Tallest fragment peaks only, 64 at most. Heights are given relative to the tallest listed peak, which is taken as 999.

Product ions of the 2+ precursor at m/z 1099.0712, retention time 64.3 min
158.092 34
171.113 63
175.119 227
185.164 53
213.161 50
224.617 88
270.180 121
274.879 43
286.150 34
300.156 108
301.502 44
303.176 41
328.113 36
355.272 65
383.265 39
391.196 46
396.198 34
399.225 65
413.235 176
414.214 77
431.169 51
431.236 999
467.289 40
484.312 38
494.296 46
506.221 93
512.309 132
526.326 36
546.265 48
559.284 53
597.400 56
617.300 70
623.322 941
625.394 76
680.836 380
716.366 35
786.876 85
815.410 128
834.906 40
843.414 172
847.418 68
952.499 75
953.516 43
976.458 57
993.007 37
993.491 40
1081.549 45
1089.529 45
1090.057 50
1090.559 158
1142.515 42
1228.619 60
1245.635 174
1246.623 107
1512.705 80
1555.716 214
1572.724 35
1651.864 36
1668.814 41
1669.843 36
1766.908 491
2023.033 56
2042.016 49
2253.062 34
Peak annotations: 158.092: y1-NH3, 171.113: internal-LG, 175.119: y1, 185.164: a2, 213.161: b2, 270.180: b3, 286.150: y2-NH3, 300.156: internal-GLE, 303.176: y2, 328.113: internal-PDD, 355.272: a4, 383.265: b4, 414.214: y3-NH3, 431.236: y3, 484.312: a5, 494.296: b5-H2O, 512.309: b5, 546.265: y4, 597.400: a6, 617.300: y5, 623.322: y10++, 625.394: b6, 680.836: y11++, 716.366: y6, 786.876: y13++, 834.906: y14-NH3++, 843.414: y14++, 847.418: y7, 952.499: b9, 976.458: y8, 993.007: y17++, 1090.057: p-H2O++, 1090.559: p-NH3++, 1228.619: y10-NH3, 1245.635: y10, 1555.716: y13-NH3, 1572.724: y13, 1651.864: b15, 1668.814: y14-NH3, 1766.908: b16, 2023.033: b18
Peptide: VLGLELPDDIREMVADQQR
How sure: 99%
Mods: none; Precursor error: +3.2 ppm; Intensity explained: 80%; Cleavages seen: 15 of 18

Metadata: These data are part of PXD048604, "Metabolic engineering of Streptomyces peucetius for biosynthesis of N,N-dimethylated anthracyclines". The sample material stems from Streptomyces peucetius subsp. caesius. The protease here was trypsin. Instrument = Q Exactive HF; fragmentation = HCD.